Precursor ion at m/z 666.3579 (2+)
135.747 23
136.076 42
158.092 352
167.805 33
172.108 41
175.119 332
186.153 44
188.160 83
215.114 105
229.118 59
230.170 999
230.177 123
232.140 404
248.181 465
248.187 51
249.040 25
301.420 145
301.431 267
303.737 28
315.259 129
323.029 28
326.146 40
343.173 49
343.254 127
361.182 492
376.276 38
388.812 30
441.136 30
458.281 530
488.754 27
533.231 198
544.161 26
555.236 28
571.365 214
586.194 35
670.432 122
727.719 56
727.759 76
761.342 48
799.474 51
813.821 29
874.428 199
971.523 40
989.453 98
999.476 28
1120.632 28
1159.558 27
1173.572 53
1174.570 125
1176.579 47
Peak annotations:
175.119  y1 +R
232.140  y2 +G
361.182  y3 +E
533.231  y5 +GD
761.342  y7 +VE
874.428  y8 +L
989.453  y9 +D
343.254  b1 +[+229.1629]-I
458.281  b2 +D
571.365  b3 +L
670.432  b4 +V
799.474  b5 +E
971.523  b7 +GD
158.092  y1-NH3
215.114  y2-NH3
343.173  y3-H2O
315.259  a1
229.118  internal-DL
230.170  tag ion
Best hit: [+229.1629]-IDLVEGDEGR (secure, 99%)
Mods: a TMT 6/10/11-plex tag on the N-terminus; Elemental formula: C53[13C]4H95N14[15N]O21; Calculated monoisotopic mass: 1330.6931 Da; Precursor mass error: +6.1 ppm; Matched intensity: 68%; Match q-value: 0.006; Neutral mass: 1330.701 Da; Termini: one end was not made by the enzyme; Stretches of unproven order: G6-D7

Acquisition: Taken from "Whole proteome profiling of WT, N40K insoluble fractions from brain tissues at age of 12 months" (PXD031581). The material is from Mus musculus. Protease for the digest: trypsin. Setup: Q Exactive HF, HCD.